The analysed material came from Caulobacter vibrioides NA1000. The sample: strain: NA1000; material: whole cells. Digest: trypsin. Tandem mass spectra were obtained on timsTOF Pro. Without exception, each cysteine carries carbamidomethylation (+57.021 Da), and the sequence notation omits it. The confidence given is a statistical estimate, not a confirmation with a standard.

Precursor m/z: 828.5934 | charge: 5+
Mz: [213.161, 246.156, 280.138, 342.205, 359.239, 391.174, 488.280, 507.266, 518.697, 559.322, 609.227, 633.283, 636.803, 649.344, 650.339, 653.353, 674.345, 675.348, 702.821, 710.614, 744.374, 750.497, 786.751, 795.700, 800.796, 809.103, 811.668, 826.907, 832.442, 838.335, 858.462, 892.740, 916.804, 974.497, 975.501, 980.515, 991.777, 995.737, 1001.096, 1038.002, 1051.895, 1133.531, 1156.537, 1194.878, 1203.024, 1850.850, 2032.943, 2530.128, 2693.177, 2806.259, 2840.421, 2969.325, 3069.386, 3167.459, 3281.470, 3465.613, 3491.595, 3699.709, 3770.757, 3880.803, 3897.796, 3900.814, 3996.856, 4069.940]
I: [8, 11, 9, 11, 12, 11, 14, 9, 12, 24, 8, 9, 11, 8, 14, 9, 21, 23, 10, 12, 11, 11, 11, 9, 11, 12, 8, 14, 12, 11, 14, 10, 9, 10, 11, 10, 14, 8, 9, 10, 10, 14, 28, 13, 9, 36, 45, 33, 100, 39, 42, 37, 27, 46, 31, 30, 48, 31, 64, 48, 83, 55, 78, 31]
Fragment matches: y2 (246.156); internal AAH (280.138); y3 (359.239); y4 (488.280); y5 (559.322); y12^2+ (636.803); b7 (649.344); y6 (674.345); y8 (858.462); b10 (974.497); b10 M+1 (975.501); y19 (2032.943); y24 (2530.128); y25 (2693.177); y26 (2806.259); y27 (2969.325); b31 (3281.470); b33 (3465.613); y36-17 (3880.803); y36 (3897.796); y37 (3996.856)
Sequences that fit:
#1 AAVQAAHPEVPVYIYESSGHGFNNDGRPDSDLADAELAR | 90%
PTMs: none
Calculated mass: 4137.9417 Da
Share of listed intensity explained: 47%
Cleavages seen: 16 of 38
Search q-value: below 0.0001
Protein match: Carboxymethylenebutenolidase (CCNA_00511, A0A0H3C611)
Position in protein: 175-213
Measured neutral mass: 4137.931 Da
Order not shown by the fragments: Q4-H7, P8-V10, P11-V12, E16-H20, G21-R27, P28-D31, L32-A33, A38-R39